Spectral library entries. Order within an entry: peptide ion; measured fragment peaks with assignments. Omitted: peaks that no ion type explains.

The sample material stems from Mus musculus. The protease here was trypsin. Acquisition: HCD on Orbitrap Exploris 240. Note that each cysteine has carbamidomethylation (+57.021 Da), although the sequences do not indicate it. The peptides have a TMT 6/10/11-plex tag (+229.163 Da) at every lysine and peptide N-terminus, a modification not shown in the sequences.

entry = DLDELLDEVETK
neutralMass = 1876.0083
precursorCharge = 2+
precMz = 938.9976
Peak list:
573.301[100] b3
702.340[66] b4
230.167[47] intact tag
345.192[45] b1
1043.532[42] b7
815.421[38] b5
477.316[29] y2
949.491[28] y6
376.271[28] y1
1172.572[28] b8
928.501[27] b6
834.461[27] y5
1400.674[25] b10
606.354[23] y3
674.345[21] a4
929.994[18] parent-H2O^2+
430.278[16] a2
Chance of being right: 0.99

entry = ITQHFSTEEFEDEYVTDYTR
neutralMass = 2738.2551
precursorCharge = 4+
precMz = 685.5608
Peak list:
136.074[100] immonium Y
655.293[89] y5
439.223[46] y3
120.079[32] immonium F
110.070[28] immonium H
651.819[26] b9^2+
754.360[23] y6
847.385[23] b12^2+
175.116[21] y1
554.249[18] y4
230.166[17] intact tag
259.136[14] y2-NH3
911.904[14] b13^2+
725.353[10] b10^2+
572.349[9] b3
Chance of being right: 0.99

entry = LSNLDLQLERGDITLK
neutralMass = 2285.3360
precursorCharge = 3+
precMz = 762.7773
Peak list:
230.166[100] intact tag
772.427[85] b5
757.946[53] y11^2+
376.270[39] y1
792.419[29] b12^2+
703.480[29] y4
885.509[22] b6
590.398[21] y3
875.526[20] y6
343.249[20] b1
544.320[19] b3
1013.566[19] b7
315.254[19] a1
972.534[18] y15^2+
489.352[15] y2
657.402[13] b4
757.101[11] parent-NH3^3+
516.317[10] y7^2+
430.280[9] b2
Chance of being right: 0.99